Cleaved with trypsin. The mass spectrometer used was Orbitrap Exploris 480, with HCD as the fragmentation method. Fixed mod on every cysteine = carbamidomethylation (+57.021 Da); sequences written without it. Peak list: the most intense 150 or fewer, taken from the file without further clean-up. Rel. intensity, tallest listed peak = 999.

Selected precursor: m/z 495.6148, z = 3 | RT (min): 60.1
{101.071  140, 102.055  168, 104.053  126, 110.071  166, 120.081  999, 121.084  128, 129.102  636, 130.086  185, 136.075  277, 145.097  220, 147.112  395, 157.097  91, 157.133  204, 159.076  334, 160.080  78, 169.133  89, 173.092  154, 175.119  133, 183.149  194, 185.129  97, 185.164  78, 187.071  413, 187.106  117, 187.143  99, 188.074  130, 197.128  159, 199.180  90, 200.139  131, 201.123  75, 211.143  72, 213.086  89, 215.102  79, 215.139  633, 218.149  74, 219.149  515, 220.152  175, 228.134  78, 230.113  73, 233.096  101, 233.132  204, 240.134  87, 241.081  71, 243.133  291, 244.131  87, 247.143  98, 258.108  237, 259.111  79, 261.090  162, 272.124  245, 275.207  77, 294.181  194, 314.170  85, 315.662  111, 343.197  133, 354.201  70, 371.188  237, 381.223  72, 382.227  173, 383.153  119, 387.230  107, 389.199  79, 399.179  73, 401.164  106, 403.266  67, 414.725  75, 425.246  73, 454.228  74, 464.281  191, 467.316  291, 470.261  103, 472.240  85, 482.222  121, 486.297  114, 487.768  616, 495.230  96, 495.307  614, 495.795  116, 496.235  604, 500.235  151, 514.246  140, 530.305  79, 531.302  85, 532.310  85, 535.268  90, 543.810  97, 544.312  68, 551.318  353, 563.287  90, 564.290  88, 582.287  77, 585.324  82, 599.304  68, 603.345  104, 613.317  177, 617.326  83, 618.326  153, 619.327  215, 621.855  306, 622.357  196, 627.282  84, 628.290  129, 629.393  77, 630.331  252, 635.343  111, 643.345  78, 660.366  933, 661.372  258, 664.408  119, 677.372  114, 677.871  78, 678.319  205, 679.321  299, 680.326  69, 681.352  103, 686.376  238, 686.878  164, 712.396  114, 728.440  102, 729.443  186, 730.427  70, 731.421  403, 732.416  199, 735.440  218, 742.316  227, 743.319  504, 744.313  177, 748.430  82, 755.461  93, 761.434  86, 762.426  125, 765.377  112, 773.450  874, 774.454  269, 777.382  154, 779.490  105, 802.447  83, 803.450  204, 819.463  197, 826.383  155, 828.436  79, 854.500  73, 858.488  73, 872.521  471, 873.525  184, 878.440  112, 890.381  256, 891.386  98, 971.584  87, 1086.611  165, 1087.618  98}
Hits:
  IEGVDVVLGAEQKK (prob. 99%)
Calculated mass: 1483.8246 Da
Intensity explained: 33%
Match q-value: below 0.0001
Measured neutral mass: 1483.823 Da
Marked peaks: 101.071 (imm. Q), 102.055 (imm. E), 129.102 (y1-H2O), 130.086 (y1-NH3), 147.112 (y1), 215.139 (a2), 243.133 (b2), 258.108 (internal GAE), 259.111 (internal GAE M+1), 272.124 (internal GVD), 275.207 (y2), 314.170 (internal VDV), 387.230 (y7²⁺), 401.164 (internal EGVD), 403.266 (y3), 486.297 (y9²⁺), 514.246 (b5), 543.810 (y10²⁺), 544.312 (y10²⁺ M+1), 585.324 (a6), 603.345 (y5), 613.317 (b6), 621.855 (y12²⁺), 622.357 (y12²⁺ M+1), 643.345 (y6-NH3), 660.366 (y6), 661.372 (y6 M+1), 677.372 (y13-H2O²⁺), 677.871 (y13-H2O²⁺ M+1), 686.376 (y13²⁺), 686.878 (y13²⁺ M+1), 773.450 (y7), 774.454 (y7 M+1), 854.500 (y8-H2O), 872.521 (y8), 873.525 (y8 M+1), 971.584 (y9), 1086.611 (y10), 1087.618 (y10 M+1)